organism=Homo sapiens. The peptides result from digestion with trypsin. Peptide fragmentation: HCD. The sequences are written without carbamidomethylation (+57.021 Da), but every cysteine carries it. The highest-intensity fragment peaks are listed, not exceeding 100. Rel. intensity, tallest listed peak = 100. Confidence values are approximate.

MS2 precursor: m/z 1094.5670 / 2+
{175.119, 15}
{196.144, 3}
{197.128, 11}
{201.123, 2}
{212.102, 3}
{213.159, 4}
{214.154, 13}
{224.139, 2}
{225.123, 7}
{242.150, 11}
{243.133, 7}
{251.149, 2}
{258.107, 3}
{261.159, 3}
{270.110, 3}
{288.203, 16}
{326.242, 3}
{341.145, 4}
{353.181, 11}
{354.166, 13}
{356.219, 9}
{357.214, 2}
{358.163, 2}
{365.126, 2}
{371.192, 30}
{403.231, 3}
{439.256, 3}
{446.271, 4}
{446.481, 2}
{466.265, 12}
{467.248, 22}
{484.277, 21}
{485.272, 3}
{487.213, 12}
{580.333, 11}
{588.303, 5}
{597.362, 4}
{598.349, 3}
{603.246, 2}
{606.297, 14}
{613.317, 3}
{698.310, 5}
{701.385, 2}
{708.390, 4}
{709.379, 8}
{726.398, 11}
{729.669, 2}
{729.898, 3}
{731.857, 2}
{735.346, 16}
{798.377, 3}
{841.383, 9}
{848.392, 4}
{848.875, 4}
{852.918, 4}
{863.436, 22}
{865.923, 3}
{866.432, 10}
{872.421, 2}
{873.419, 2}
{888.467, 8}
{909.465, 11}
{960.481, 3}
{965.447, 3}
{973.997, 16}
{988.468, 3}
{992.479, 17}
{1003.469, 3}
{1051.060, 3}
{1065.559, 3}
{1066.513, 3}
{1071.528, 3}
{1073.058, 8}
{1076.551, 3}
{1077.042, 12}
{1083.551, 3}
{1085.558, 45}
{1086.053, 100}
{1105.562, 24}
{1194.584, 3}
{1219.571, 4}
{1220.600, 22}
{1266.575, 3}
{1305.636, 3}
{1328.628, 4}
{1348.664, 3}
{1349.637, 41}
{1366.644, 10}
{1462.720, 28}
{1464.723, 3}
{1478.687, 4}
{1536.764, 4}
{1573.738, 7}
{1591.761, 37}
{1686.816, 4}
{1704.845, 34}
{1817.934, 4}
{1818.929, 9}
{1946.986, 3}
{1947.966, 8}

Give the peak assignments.
175.119 = y1 | 446.271 = y4 | 606.297 = y5 | 735.346 = y6 | 863.436 = y7 | 992.479 = y8 | 1105.562 = y9 | 1220.600 = y10 | 1349.637 = y11 | 1462.720 = y12 | 731.857 = y12²⁺ | 1591.761 = y13 | 1704.845 = y14 | 852.918 = y14²⁺ | 1817.934 = y15 | 909.465 = y15²⁺ | 1946.986 = y16 | 973.997 = y16²⁺ | 242.150 = b2 | 371.192 = b3 | 484.277 = b4 | 597.362 = b5 | 726.398 = b6 | 1083.551 = b9 | 588.303 = y5-H2O | 1573.738 = y13-H2O | 1686.816 = y14-H2O | 224.139 = b2-H2O | 225.123 = b2-NH3 | 353.181 = b3-H2O | 354.166 = b3-NH3 | 466.265 = b4-H2O | 467.248 = b4-NH3 | 580.333 = b5-NH3 | 708.390 = b6-H2O | 709.379 = b6-NH3 | 1065.559 = b9-H2O | 1066.513 = b9-NH3 | 214.154 = a2 | 1085.558 = prec-H2O²⁺ | 1086.053 = prec-NH3²⁺ | 201.123 = internal SL | 243.133 = internal IE | 356.219 = internal IEI | 358.163 = internal LED

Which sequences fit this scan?
QIEILELEDLEKECSLAR
How sure: confident, 99%

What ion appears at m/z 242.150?
You are looking at b2 at m/z 242.150, which corresponds to the first 2 residues (QI), charge 1+.

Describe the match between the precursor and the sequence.
The m/z should be 1094.5619 in theory, so the error is +4.6 ppm.

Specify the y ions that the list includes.
y1, y4, y5, y6, y7, y8, y9, y10, y11, y12, y13, y14, y15 and y16.

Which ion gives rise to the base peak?
m/z 1086.053 is labelled prec-NH3²⁺, which refers to the whole peptide after loss of ammonia.